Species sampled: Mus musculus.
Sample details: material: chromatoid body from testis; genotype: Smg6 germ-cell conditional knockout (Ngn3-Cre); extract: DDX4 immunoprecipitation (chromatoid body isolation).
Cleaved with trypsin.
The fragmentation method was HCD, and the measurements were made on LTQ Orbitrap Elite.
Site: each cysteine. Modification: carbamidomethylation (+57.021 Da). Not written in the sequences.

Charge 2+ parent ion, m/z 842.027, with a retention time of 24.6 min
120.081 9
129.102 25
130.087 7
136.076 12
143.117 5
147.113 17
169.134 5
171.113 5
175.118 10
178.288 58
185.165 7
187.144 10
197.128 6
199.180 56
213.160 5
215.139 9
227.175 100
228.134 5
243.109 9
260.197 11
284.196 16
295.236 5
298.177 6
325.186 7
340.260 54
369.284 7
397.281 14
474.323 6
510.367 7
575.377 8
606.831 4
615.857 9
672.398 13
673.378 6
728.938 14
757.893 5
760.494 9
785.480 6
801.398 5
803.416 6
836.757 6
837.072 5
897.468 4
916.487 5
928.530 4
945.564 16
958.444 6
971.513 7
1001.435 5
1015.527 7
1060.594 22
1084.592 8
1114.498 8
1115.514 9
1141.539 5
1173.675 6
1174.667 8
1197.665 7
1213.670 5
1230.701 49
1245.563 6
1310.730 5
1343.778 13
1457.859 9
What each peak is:
| m/z | ion |
|---|---|
| 147.11 | y1 |
| 260.20 | y2 |
| 474.32 | y4 |
| 575.38 | y5 |
| 760.49 | y7 |
| 945.56 | y9 |
| 1060.59 | y10 |
| 1173.68 | y11 |
| 1230.70 | y12 |
| 615.86 | y12 2+ |
| 1343.78 | y13 |
| 672.40 | y13 2+ |
| 728.94 | y14 2+ |
| 785.48 | y15 2+ |
| 227.18 | b2 |
| 340.26 | b3 |
| 510.37 | b5 |
| 129.10 | y1-H2O |
| 130.09 | y1-NH3 |
| 928.53 | y9-NH3 |
| 1213.67 | y12-NH3 |
| 199.18 | a2 |
| 143.12 | int LG-CO |
| 171.11 | int LG |
| 187.14 | int TL-CO |
| 197.13 | int TL-H2O |
| 215.14 | int TL |
| 243.11 | int NAG |
| 284.20 | int LLG |
| 397.28 | int LLLG |
Call: ILLLGLDNAGKTTLLK (confidence 99%)
Modified residues: none; Formula: C77H139N19O22; Explained intensity: 66%; From protein: ADP-ribosylation factor-like protein 3 (Arl3, Q9WUL7); Residues: 20-35; Protein's organism: Mus musculus